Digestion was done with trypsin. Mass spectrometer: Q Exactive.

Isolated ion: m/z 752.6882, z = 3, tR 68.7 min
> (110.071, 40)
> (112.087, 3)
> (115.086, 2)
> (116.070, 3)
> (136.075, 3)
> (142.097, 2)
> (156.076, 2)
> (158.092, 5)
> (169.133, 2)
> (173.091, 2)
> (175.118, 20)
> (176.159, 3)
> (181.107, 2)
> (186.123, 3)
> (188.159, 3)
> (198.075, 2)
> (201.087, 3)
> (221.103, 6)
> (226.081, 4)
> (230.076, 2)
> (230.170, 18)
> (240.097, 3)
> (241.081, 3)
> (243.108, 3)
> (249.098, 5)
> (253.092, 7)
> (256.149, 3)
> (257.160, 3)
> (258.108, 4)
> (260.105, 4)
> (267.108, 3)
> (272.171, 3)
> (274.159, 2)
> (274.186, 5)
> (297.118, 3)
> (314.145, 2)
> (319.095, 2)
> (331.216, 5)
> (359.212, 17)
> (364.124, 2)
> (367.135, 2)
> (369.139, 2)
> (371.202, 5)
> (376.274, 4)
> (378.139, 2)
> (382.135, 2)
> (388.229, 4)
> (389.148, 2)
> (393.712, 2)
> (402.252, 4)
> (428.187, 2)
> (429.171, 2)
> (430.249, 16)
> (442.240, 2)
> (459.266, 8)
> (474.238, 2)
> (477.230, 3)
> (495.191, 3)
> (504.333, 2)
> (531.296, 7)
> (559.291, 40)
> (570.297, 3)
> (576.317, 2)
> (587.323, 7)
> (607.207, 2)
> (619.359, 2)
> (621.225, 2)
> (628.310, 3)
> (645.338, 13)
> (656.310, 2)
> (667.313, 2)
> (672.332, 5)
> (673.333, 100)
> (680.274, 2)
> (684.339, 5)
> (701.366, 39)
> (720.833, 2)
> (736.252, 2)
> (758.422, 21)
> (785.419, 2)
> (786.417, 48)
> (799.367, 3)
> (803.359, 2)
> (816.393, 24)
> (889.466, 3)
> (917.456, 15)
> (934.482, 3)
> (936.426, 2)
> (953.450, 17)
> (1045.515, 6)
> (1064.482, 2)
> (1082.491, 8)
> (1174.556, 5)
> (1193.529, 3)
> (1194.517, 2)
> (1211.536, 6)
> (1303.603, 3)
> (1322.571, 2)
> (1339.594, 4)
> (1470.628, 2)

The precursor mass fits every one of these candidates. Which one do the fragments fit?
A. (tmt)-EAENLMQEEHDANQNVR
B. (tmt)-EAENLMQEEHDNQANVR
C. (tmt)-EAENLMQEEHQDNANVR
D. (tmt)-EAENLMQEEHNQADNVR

B.

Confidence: secure, 99%
Marked peaks:
- b4, 673.333
- b5, 786.417
- immonium H, 110.071
- b3, 559.291
- y6, 701.366
- y7, 816.393
- a5, 758.422
- y1, 175.118
- cleaved tag, 230.170
- y8, 953.450
- b1, 359.212
- b2, 430.249
- b6, 917.456
- a4, 645.338
- y4, 459.266
- y9, 1082.491
- HD internal, 253.092
- y5, 587.323
- a3, 531.296
- y10, 1211.536
- b7, 1045.515
- a1, 331.216
- EH-H2O internal, 249.098
- b8, 1174.556
- y6-NH3, 684.339
- y1-NH3, 158.092
- y3-NH3, 371.202
- y2, 274.186
- y3, 388.229
- y11, 1339.594
- MQ internal, 260.105
- a2, 402.252
- QE internal, 258.108
- y2-NH3, 257.160
- a6, 889.466
- y5-NH3, 570.297
- HDNQ internal, 495.191
- EH internal, 267.108
- QE-H2O internal, 240.097
- b9, 1303.603
- immonium R-NH3, 112.087
- y10-H2O, 1193.529
- AE internal, 201.087
- NQ internal, 243.108
- y7-NH3, 799.367
- y8^2, 477.230
- y9-H2O, 1064.482
- b4-NH3, 656.310
- EHD-H2O internal, 364.124
- y8-NH3, 936.426
- NQA internal, 314.145
- y11-NH3, 1322.571
- HDN internal, 367.135
- NQAN internal, 428.187
- DNQA internal, 429.171
- DN internal, 230.076
- y10-NH3, 1194.517
- y4-NH3, 442.240
- EHD internal, 382.135
- AE-CO internal, 173.091
- y12, 1470.628
- MQE internal, 389.148
- b10^2, 720.833